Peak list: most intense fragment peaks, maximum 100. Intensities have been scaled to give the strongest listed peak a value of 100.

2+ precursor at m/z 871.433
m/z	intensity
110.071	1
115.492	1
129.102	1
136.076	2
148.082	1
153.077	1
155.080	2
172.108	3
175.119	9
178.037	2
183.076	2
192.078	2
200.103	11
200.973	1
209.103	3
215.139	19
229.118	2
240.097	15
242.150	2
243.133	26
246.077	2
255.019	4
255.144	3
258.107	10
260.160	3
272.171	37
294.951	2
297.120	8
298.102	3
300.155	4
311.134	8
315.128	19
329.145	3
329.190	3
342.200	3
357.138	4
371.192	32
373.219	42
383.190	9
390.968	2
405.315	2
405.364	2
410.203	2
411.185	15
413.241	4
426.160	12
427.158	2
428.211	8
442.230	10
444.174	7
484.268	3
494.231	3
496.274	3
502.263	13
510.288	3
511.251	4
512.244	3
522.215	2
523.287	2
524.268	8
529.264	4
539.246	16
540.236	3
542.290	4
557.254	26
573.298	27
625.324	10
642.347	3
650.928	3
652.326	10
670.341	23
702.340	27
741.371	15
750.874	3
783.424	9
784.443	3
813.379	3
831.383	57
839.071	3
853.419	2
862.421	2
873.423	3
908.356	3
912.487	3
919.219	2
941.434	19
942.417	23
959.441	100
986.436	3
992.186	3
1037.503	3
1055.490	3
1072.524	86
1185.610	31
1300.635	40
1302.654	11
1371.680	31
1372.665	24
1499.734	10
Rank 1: IEQADLLQEEAETPR
P(correct): 99%
Close rivals: nothing close
PTMs: none; Theoretical neutral mass: 1740.8530 Da; Share of listed intensity explained: 80%; Backbone bonds with an ion: 13 of 14; Protein: AP-1 complex subunit sigma-2 (AP1S2, P56377); Residues: 134-148; Protein's organism: Homo sapiens; Neutral mass: 1740.851 Da
Ions assigned: 172.108 = int. QA-CO; 175.119 = y1; 200.103 = int. QA; 215.139 = a2; 229.118 = int. DL; 240.097 = int. EQ-H2O; 242.150 = int. LQ; 243.133 = b2; 255.144 = y2-NH3; 258.107 = int. EQ; 272.171 = y2; 300.155 = int. ADL; 311.134 = int. EQA-H2O; 315.128 = int. QAD; 329.145 = int. EQA; 342.200 = int. DLL; 371.192 = b3; 373.219 = y3; 413.241 = int. ADLL; 428.211 = int. QADL; 442.230 = b4; 444.174 = int. EQAD; 502.263 = y4; 529.264 = a5; 539.246 = b5-H2O; 557.254 = b5; 573.298 = y5; 642.347 = a6; 652.326 = b6-H2O; 670.341 = b6; 702.340 = y6; 741.371 = y13-H2O++; 783.424 = b7; 813.379 = y7-H2O; 831.383 = y7; 862.421 = p-H2O++; 941.434 = y8-H2O; 942.417 = y8-NH3; 959.441 = y8; 1055.490 = y9-NH3; 1072.524 = y9; 1185.610 = y10; 1300.635 = y11; 1371.680 = y12; 1499.734 = y13

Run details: Species sampled: Homo sapiens. Tandem mass spectra were obtained by HCD.